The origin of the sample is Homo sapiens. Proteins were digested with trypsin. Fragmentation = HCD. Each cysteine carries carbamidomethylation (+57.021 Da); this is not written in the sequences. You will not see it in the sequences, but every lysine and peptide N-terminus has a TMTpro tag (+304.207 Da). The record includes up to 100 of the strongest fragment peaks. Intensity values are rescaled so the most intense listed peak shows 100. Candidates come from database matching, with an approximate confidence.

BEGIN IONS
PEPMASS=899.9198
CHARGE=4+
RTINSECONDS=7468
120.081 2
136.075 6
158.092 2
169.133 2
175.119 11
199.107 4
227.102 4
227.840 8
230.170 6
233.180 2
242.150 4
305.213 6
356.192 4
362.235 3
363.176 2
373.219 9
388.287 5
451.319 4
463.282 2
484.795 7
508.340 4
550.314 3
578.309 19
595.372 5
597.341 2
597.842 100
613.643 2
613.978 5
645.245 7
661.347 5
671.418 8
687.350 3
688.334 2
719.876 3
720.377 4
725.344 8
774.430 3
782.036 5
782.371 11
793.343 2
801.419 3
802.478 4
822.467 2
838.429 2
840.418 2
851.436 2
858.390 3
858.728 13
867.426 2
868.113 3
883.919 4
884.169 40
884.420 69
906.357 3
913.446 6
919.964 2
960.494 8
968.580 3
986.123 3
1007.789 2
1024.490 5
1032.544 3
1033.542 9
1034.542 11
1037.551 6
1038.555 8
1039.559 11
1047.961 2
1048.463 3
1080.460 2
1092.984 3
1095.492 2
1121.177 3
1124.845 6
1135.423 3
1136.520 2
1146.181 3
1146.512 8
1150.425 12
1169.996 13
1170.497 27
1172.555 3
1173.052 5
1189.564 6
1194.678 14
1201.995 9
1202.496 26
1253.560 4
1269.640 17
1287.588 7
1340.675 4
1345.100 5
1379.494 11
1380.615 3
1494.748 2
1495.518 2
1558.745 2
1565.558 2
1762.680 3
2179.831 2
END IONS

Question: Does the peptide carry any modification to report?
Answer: Yes. To report: oxidation on M4.

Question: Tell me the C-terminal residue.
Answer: It is arginine (R).

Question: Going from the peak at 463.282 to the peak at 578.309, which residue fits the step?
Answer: The spacing comes out at 115.027. That corresponds to aspartate (D), residue mass 115.027.

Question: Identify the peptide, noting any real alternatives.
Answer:
1. GTDM(+15.99)LADGGDGGEFDREDEDPEYKPTR (0.99)

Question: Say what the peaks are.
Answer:
Imm-F 120.081
Imm-Y 136.075
y(1)-NH3 158.092
y(1) 175.119
cleaved tag 305.213
y(3)-NH3 356.192
b(1) 362.235
y(3) 373.219
b(2) 463.282
y(5)²⁺ 484.795
a(3) 550.314
b(3) 578.309
y(7)²⁺ 597.842
y(12)³⁺ 613.643
y(12)³⁺ M+1 613.978
b(4)-CH4SO 661.347
y(9)²⁺ 719.876
y(9)²⁺ M+1 720.377
b(4) 725.344
b(5)-CH4SO 774.430
y(17)³⁺ 782.036
y(17)³⁺ M+1 782.371
int(PEYK) 822.467
b(5) 838.429
y(20)³⁺ 858.390
prec-CH4SO⁴⁺ 883.919
y(12)²⁺ 919.964
b(7)-CH4SO 960.494
y(5) 968.580
b(7) 1024.490
y(17)²⁺ 1172.555
y(17)²⁺ M+1 1173.052
b(10)-CH4SO 1189.564
y(7) 1194.678
b(20)²⁺ 1201.995
b(20)²⁺ M+1 1202.496
b(10) 1253.560

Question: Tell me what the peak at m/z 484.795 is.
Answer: Ion: y(5)²⁺. m/z: 484.795. Corresponds to the last 5 residues (YKPTR), charge 2+.

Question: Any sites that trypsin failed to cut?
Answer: It contains 1, located after R16.

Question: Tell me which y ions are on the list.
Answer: y1, y3, y5, y7, y9, y12, y17 and y20.

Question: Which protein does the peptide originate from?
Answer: Chromodomain-helicase-DNA-binding protein 7 (CHD7, Q9P2D1), residues 1835 to 1861.